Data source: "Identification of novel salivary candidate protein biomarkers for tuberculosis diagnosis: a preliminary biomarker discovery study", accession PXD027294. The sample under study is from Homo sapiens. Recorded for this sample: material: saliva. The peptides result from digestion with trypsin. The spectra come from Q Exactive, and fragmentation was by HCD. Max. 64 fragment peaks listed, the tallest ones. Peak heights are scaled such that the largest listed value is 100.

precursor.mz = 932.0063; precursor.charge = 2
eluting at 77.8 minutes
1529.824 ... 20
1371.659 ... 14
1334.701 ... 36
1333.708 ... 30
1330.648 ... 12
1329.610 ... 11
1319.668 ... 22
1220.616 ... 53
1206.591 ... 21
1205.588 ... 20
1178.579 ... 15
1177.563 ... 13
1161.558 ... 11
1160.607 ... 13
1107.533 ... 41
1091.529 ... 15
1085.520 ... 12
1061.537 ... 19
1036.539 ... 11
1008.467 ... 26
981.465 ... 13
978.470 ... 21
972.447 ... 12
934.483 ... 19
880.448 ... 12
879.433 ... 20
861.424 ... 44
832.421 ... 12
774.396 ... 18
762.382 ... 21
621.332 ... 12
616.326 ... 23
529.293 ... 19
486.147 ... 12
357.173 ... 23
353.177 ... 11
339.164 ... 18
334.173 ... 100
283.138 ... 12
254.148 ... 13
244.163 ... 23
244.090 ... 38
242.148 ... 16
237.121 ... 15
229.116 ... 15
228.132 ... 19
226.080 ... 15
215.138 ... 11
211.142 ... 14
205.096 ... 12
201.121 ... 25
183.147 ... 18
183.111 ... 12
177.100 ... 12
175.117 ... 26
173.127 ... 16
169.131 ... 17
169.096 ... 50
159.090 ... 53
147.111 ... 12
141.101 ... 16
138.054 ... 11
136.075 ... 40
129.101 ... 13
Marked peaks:
237.121 → y2 +AF
334.173 → y3 +P
621.332 → b6
879.433 → b9 +GNS
1008.467 → b10 +E
1107.533 → b11 +V
1220.616 → b12 +I
1333.708 → b13 +L
1529.824 → b15 +PV
861.424 → b9-H2O
242.148 → int(LAG)
357.173 → int(DLAG)
1334.701 → b13 13C
Interpretation: HIADLAGNSEVILPVPAF (fairly confident)
Mods: none
Chemical formula: C86H135N21O25
Monoisotopic mass: 1861.9938 Da
Matched intensity: 32%
Taxon: Homo sapiens
Measured neutral mass: 1861.998 Da
Cleavage: one end was not made by the enzyme
Residues the ladder does not order: H1-A6, G7-S9, P14-V15, A17-F18